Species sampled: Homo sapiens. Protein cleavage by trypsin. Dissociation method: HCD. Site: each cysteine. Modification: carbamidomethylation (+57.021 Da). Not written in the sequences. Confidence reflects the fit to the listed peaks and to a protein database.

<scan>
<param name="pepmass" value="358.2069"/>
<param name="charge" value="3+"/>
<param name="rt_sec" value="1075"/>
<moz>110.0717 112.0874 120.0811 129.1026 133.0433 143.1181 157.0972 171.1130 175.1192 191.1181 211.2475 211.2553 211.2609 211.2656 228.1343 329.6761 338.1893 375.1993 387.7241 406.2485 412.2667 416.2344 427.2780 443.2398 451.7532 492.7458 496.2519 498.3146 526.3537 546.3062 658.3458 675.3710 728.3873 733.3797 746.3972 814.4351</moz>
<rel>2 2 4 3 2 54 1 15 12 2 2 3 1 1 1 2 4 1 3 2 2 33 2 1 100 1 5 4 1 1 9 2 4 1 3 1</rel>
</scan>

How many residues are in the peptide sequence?
Number of residues: 10.

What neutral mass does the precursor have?
Neutral mass: 1071.599 Da; formula: (m/z − 1.00728) × 3.

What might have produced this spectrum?
GLAGVCALRR
Conf.: very strong

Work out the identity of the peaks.
112.0874 [immonium R-NH3], 129.1026 [GV-CO internal], 133.0433 [immonium C(cam)], 143.1181 [a2], 157.0972 [GV internal], 171.1130 [b2], 175.1192 [y1], 228.1343 [AGV internal], 329.6761 [y5-NH3^2], 338.1893 [y5^2], 387.7241 [y6^2], 416.2344 [y7^2], 427.2780 [y3-NH3], 443.2398 [y8-NH3^2], 451.7532 [y8^2], 498.3146 [y4-NH3], 658.3458 [y5-NH3], 675.3710 [y5], 814.4351 [y7-NH3]

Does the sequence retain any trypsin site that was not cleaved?
The missed-cleavage count is 1, with no cut after R9.

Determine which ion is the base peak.
m/z 451.7532 is labelled y8^2, which refers to the last 8 residues (AGVCALRR), charge 2+.

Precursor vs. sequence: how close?
m/z calculated: 358.2063. Resulting error: +1.6 ppm.